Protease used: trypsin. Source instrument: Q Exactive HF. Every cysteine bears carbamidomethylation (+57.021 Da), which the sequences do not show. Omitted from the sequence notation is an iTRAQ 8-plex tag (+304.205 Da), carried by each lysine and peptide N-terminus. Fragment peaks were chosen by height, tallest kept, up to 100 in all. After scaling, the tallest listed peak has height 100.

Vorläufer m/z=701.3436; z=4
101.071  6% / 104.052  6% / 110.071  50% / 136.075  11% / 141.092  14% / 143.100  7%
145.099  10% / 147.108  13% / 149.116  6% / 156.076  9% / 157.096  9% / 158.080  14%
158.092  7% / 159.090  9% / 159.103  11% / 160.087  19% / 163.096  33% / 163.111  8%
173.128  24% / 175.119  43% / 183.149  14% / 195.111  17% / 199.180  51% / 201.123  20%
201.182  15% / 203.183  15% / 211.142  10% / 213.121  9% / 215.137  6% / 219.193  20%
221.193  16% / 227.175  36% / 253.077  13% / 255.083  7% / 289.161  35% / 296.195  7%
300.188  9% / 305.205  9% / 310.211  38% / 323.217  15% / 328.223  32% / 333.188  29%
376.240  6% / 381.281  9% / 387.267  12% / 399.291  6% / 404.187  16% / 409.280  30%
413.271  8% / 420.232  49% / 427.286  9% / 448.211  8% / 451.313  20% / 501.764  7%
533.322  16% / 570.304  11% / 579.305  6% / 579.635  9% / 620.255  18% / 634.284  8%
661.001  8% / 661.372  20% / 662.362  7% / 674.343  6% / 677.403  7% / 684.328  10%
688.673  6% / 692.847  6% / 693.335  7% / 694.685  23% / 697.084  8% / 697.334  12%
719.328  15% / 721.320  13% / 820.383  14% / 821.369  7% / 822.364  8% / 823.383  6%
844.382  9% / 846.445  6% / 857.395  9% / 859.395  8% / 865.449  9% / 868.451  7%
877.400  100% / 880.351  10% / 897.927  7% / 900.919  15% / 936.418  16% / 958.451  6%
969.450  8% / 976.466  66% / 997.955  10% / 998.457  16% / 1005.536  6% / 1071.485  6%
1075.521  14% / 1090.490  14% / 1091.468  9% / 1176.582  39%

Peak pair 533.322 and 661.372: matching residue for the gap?
The residue mass of glutamine (Q) is 128.059, which matches the gap of 128.050.

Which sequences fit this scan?
DIQFGHLERPTHMNTSWDSAR
Conf.: very strong, 99%

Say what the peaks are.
[(101.07, "Imm-Q"), (104.05, "Imm-M"), (110.07, "Imm-H"), (158.09, "y_1-NH3"), (159.09, "Imm-W"), (175.12, "y_1"), (333.19, "y_3"), (420.23, "b_1"), (448.21, "y_4"), (501.76, "b_6 2+"), (533.32, "b_2"), (579.31, "b_12 3+"), (579.64, "b_12 3+ isotope"), (634.28, "y_5"), (661.00, "b_14 3+"), (661.37, "b_3"), (694.69, "b_15 3+"), (697.08, "parent-NH3 4+"), (697.33, "parent-NH3 4+ isotope"), (721.32, "y_6"), (822.36, "y_7"), (844.38, "y_14 2+"), (865.45, "b_5"), (868.45, "b_12 2+"), (900.92, "y_15 2+"), (936.42, "y_8"), (969.45, "y_16 2+"), (997.96, "y_17 2+"), (998.46, "y_17 2+ isotope"), (1071.49, "y_18 2+")]